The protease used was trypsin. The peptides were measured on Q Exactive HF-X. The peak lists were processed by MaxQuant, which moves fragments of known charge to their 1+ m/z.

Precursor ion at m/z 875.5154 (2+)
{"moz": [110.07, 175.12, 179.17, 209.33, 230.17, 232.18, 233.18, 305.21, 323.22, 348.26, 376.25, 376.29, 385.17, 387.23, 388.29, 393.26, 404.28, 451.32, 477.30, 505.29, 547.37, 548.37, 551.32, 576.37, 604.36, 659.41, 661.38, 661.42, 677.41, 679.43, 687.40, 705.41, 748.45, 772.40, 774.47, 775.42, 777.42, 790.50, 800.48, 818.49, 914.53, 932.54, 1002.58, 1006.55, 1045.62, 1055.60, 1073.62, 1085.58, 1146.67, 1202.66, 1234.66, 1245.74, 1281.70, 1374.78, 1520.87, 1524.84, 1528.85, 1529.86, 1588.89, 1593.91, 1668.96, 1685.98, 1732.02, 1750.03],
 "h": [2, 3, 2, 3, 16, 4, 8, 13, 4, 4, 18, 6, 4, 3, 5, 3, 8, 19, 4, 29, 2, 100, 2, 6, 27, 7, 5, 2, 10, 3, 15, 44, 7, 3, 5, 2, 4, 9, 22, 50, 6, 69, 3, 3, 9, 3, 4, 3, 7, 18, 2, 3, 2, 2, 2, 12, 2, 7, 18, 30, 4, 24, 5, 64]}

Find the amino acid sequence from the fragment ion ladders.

The precursor at m/z 875.5154, charge 2+, has a neutral mass of 1749.016 Da.

The y series is read from the C-terminus and starts from water plus a proton (19.018):
y1 451.32: +432.30 = K(+304.21)
y2 548.37: +97.05 = P
y3 677.41: +129.04 = E
y4 748.45: +71.04 = A
y6 932.54: +184.09 = a gap that may be P + S (this step gives no order)
y7 1045.62: +113.08 = L/I
y8 1146.67: +101.05 = T
y9 1245.74: +99.07 = V
y10 1374.78: +129.04 = E
Remainder from the last y ion to MH+: 375.24 = A with the terminal +304.21

Here is the b series, read from the N-terminus and starting from a proton (1.007):
b1 376.25: +375.24 = A with the terminal +304.21
b2 505.29: +129.04 = E
b3 604.36: +99.07 = V
b4 705.41: +101.05 = T
b5 818.49: +113.08 = L/I
b7 1002.58: +184.09 = a gap that may be P + S (this step gives no order)
b8 1073.62: +71.04 = A
b9 1202.66: +129.04 = E
Going from the last b ion to the whole peptide (MH+ minus water): 529.35 = a gap that may be K(+304.21) + P (this step gives no order)

That gives (+304.21)-AEVTL[184.09]AEPK(+304.21); these steps do not settle the rest. L stands for leucine or isoleucine, which have the same mass.

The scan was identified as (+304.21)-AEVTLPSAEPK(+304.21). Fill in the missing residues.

The gap of 184.09 is PS, calculated 184.085.
The peptide's calculated mass is 1749.017 Da.

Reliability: 99%
Peak labels:
ion	m/z
y1	451.32
y2	548.37
y3	677.41
y4	748.45
y6	932.54
y7	1045.62
y8	1146.67
y9	1245.74
y10	1374.78
b1	376.25
b2	505.29
b3	604.36
b4	705.41
b5	818.49
b7	1002.58
b8	1073.62
b9	1202.66
y3-H2O	659.41
y6-H2O	914.53
b4-H2O	687.40
b5-H2O	800.48
b8-H2O	1055.60
b10-H2O	1281.70
a1	348.26
a2	477.30
a3	576.37
a5	790.50
parent	1750.03
PSAE internal	385.17
tag ion	305.21